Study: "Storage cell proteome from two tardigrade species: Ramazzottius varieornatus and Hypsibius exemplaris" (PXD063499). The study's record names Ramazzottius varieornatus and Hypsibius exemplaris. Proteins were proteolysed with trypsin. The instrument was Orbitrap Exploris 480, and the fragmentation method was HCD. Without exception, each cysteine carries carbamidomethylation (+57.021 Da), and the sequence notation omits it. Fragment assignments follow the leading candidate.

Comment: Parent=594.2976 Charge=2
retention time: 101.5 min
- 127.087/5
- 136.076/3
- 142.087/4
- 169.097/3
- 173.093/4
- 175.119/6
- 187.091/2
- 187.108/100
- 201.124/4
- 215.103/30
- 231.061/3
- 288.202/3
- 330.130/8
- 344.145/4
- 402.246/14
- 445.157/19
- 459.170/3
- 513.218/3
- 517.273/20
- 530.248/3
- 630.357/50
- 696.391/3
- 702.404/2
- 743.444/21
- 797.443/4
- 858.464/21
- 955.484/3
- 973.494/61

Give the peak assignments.
175.119 (y1), 187.108 (a2), 215.103 (b2), 231.061 (int. DD), 288.202 (y2), 330.130 (b3), 344.145 (int. DDI), 402.246 (y3), 445.157 (b4), 517.273 (y4), 630.357 (y5), 743.444 (y6), 858.464 (y7), 955.484 (y8-H2O), 973.494 (y8)

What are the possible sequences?
DVDDIIDNLR
Confidence: 0.99

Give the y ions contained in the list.
y1, y2, y3, y4, y5, y6, y7 and y8.

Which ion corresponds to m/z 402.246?
The ion observed at m/z 402.246 is y3. It represents the last 3 residues (NLR), charge 1+.

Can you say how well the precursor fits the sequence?
-2.0 ppm, based on a calculated m/z of 594.2988.

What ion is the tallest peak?
m/z 187.108, ion a2, the first 2 residues (DV), charge 1+, minus CO.